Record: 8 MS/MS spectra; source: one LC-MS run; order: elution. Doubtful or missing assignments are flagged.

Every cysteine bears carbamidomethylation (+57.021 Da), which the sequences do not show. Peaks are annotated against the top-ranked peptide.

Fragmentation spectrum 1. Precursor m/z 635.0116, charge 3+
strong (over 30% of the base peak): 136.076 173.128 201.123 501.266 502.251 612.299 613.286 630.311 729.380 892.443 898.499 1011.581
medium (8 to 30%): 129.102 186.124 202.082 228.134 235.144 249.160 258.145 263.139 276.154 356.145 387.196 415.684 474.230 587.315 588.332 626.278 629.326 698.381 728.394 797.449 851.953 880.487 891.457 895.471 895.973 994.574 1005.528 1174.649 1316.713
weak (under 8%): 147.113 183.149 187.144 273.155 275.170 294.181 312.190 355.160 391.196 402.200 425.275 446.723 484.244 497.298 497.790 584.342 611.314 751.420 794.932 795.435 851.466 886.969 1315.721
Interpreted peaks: 147.113 y1 +K, 276.154 y2 +Q[+0.9840], 502.251 y4 +PE, 630.311 y5 +Q, 729.380 y6 +V, 892.443 y7 +Y, 446.723 y7^2+, 1005.528 y8 +I, 1316.713 y11 +PLT, 751.420 y13^2+ +GK, 794.932 y14^2+ +S, 851.953 y15^2+ +N, 895.471 y16^2+ +S, 201.123 b2 +IS, 402.200 b4 +NS, 587.315 b6 +GK, 797.449 b8 +PL, 898.499 b9 +T, 1011.581 b10 +I, 1174.649 b11 +Y, 129.102 y1-18, 258.145 y2-18, 484.244 y4-18, 612.299 y5-18, 613.286 y5-17, 886.969 y16-17^2+, 880.487 b9-18, 173.128 a2, 186.124 internal GK, 202.082 internal SN, 228.134 internal VQ, 235.144 internal YV-28, 263.139 internal YV, 273.155 internal SGK, 294.181 internal PLT-18, 312.190 internal PLT, 355.160 internal QPE, 356.145 internal PEQ[+0.9840], 387.196 internal NSGK, 391.196 internal YVQ, 425.275 internal PLTI, 136.076 immonium Y, 795.435 y14^2+ iso1, 895.973 y16^2+ iso1
Possible peptides:
1. ISNSGKPLTIYVQPEQ[+0.9840]K (0.95)
Elemental formula: C85H139N21O28; Theoretical neutral mass: 1902.0098 Da; Precursor mass error: +1.6 ppm; Neutral mass: 1902.013 Da

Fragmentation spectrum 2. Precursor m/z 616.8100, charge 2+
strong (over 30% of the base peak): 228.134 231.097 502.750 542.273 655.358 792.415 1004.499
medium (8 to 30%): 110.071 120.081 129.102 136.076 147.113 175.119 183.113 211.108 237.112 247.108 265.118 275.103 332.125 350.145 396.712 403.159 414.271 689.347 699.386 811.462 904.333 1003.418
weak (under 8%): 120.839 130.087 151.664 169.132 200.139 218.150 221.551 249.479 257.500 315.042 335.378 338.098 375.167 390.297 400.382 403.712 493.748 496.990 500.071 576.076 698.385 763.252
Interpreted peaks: 175.119 y1 +R, 542.273 y4 +GFY, 655.358 y5 +I, 792.415 y6 +H, 396.712 y6^2+, 1004.499 y8 +PD, 502.750 y8^2+, 228.134 b2 +IN, 493.748 y8-18^2+, 211.108 b2-17, 200.139 a2, 350.145 internal PDH, 110.071 immonium H, 120.081 immonium F, 136.076 immonium Y
Possible peptides:
1. INPDHIGFYR via the M+1 peak (0.90)
Elemental formula: C57H82N16O15; Theoretical neutral mass: 1230.6146 Da; Neutral mass: 1231.605 Da (M+1 peak)

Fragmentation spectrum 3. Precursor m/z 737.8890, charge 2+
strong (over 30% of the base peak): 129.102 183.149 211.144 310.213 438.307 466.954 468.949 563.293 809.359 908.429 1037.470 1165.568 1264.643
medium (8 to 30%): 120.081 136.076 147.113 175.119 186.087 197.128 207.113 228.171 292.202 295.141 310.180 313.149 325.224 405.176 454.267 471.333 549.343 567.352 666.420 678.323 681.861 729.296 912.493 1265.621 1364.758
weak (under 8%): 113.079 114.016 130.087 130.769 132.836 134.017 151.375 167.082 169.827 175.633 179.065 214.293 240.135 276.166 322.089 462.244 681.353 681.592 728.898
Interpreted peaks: 175.119 y1 +R, 276.166 y2 +T, 462.244 y3 +W, 563.293 y4 +T, 678.323 y5 +D, 809.359 y6 +M, 908.429 y7 +V, 1037.470 y8 +E, 1165.568 y9 +K, 1264.643 y10 +V, 681.353 y11^2+ +P, 211.144 b2 +LP, 310.213 b3 +V, 438.307 b4 +K, 567.352 b5 +E, 666.420 b6 +V, 912.493 b8 +MD, 292.202 b3-18, 549.343 b5-18, 183.149 a2, 197.128 internal PV, 228.171 internal VK, 325.224 internal PVK, 454.267 internal PVKE, 681.861 y11^2+ iso1
Possible peptides:
1. LPVKEVMDTWTR (0.99)
Elemental formula: C66H107N17O19S; Theoretical neutral mass: 1473.7650 Da; Precursor mass error: -1.0 ppm; Neutral mass: 1473.763 Da

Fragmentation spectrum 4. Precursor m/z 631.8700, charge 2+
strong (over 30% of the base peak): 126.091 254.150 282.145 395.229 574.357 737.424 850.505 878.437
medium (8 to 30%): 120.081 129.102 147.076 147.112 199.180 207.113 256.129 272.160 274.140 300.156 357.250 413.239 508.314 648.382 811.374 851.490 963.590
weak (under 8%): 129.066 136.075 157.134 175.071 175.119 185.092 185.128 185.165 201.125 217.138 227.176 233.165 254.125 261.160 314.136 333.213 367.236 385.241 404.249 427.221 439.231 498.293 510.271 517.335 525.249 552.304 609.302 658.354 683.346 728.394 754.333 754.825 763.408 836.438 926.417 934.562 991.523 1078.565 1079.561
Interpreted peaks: 147.112 y1 +K, 333.213 y3 +SV, 404.249 y4 +A, 517.335 y5 +L, 574.357 y6 +G, 737.424 y7 +Y, 850.505 y8 +L, 963.590 y9 +L, 300.156 b2 +[+42.0106]-EK, 413.239 b3 +L, 129.102 y1-18, 282.145 b2-18, 395.229 b3-18, 508.314 b4-18, 728.394 b6-18, 272.160 a2, 385.241 a3, 157.134 internal LA-28, 185.128 internal LA, 199.180 internal LL-28, 227.176 internal LL, 136.075 immonium Y
Possible peptides:
1. [+42.0106]-EKLLYGLASVK (0.85)
2. EK[+42.0106]LLYGLASVK (0.10)
The peaks do not settle the modification site.
Elemental formula: C59H99N13O17; Theoretical neutral mass: 1261.7282 Da; Precursor mass error: -2.2 ppm; Neutral mass: 1261.725 Da

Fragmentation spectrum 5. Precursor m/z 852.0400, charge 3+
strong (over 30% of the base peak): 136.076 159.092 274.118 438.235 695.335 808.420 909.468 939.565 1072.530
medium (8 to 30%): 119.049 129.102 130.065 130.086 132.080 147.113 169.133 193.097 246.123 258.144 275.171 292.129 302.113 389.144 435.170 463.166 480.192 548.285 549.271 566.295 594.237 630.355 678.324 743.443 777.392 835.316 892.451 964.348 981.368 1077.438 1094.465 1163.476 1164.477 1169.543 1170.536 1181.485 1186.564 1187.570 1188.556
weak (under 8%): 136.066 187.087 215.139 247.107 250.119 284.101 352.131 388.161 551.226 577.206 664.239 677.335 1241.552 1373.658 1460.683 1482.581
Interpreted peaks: 147.113 y1 +K, 275.171 y2 +Q, 438.235 y3 +Y, 566.295 y4 +Q, 695.335 y5 +E, 808.420 y6 +L, 909.468 y7 +T, 1072.530 y8 +Y, 1187.570 y9 +N[+0.9840], 1373.658 y10 +W, 1460.683 y11 +S, 352.131 b3 +YGM, 480.192 b4 +Q, 594.237 b5 +N, 981.368 b9, 1094.465 b10 +I, 1181.485 b11 +S, 1482.581 b13 +WN[+0.9840], 129.102 y1-18, 130.086 y1-17, 258.144 y2-17, 548.285 y4-18, 549.271 y4-17, 677.335 y5-18, 892.451 y7-17, 1169.543 y9-18, 1170.536 y9-17, 678.324 y10-18^2+, 463.166 b4-17, 577.206 b5-17, 664.239 b6-17, 835.316 b8-17, 964.348 b9-17, 1077.438 b10-17, 1163.476 b11-18, 1164.477 b11-17, 193.097 a2, 215.139 internal TL, 246.123 internal SW-28, 274.118 internal SW, 292.129 internal QY, 302.113 internal WN[+0.9840], 389.144 internal SWN[+0.9840], 136.076 immonium Y, 159.092 immonium W
Possible peptides:
1. YGMQNSGNEISWN[+0.9840]YTLEQYQK (0.99)
Elemental formula: C112H160N28O39S; Theoretical neutral mass: 2553.1118 Da; Precursor mass error: -5.3 ppm; Neutral mass: 2553.098 Da

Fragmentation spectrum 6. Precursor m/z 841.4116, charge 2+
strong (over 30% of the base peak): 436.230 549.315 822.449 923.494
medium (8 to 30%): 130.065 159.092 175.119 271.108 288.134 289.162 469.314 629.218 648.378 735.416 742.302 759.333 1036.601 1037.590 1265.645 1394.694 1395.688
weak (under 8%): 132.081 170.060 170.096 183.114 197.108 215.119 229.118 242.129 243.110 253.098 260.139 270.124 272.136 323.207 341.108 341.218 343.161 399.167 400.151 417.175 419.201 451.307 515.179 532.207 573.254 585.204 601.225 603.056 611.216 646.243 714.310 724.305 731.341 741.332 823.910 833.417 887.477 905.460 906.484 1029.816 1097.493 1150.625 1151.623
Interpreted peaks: 175.119 y1 +R, 289.162 y2 +N, 436.230 y3 +F, 549.315 y4 +L, 648.378 y5 +V, 735.416 y6 +S, 822.449 y7 +S, 923.494 y8 +T, 1150.625 y10 +NI, 1265.645 y11 +D, 1394.694 y12 +E, 288.134 b2 +WT, 417.175 b3 +E, 532.207 b4 +D, 646.243 b5 +N, 759.333 b6 +I, 272.136 y2-17, 419.201 y3-17, 270.124 b2-18, 399.167 b3-18, 629.218 b5-17, 742.302 b6-17, 260.139 a2, 731.341 a6, 343.161 internal DNI, 159.092 immonium W, 1395.688 y12 iso1
Possible peptides:
1. WTEDNITSSVLFNR (0.99)
Elemental formula: C74H112N20O25; Theoretical neutral mass: 1680.8107 Da; Precursor mass error: -1.2 ppm; Neutral mass: 1680.809 Da

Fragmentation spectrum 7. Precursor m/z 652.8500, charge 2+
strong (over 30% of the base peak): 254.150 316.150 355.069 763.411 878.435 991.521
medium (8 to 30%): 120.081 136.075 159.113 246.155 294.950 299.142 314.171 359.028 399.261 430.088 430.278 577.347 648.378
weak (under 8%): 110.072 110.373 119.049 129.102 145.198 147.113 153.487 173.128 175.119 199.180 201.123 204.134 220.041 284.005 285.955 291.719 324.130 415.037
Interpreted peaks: 175.119 y1 +R, 246.155 y2 +A, 430.278 y4 +AL, 577.347 y5 +F, 648.378 y6 +A, 763.411 y7 +D, 878.435 y8 +D, 991.521 y9 +I, 314.171 b3 +[+42.0106]-ASL, 173.128 internal SL-28, 201.123 internal SL, 120.081 immonium F
Possible peptides:
1. [+42.0106]-ASLIDDAFALAR (0.90)
Elemental formula: C58H93N15O19; Theoretical neutral mass: 1303.6772 Da; Precursor mass error: +6.3 ppm; Neutral mass: 1303.685 Da

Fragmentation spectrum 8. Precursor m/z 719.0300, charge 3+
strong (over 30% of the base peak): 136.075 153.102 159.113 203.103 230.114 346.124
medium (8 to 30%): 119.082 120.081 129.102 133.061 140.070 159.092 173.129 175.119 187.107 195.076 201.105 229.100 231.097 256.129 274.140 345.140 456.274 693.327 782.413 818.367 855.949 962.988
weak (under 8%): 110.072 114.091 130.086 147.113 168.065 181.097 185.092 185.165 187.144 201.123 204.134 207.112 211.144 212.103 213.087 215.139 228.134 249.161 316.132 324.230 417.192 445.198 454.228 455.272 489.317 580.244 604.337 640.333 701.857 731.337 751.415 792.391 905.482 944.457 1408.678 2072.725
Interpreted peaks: 147.113 y1 +K, 204.134 y2 +G, 454.228 y4 +SY, 731.337 y6 +YN, 818.367 y7 +S, 782.413 y13^2+, 855.949 y14^2+ +F, 905.482 y15^2+ +V, 962.988 y16^2+ +D, 230.114 b2 +TQ, 345.140 b3 +D, 129.102 y1-18, 130.086 y1-17, 187.107 y2-17, 212.103 b2-18, 213.087 b2-17, 120.081 immonium F, 136.075 immonium Y
Possible peptides:
1. TQDVFTVIRYISYNSYGK via the M+1 peak (0.75)
2. TQ[+0.9840]DVFTVIRYISYNSYGK (0.15)
A deamidated peptide is hard to tell from a heavier isotope of the unmodified one.
Neutral mass: 2154.068 Da (M+1 peak)

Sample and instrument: Organism: Homo sapiens. The protein sample was treated with trypsin for digestion. Tandem mass spectra were obtained by HCD.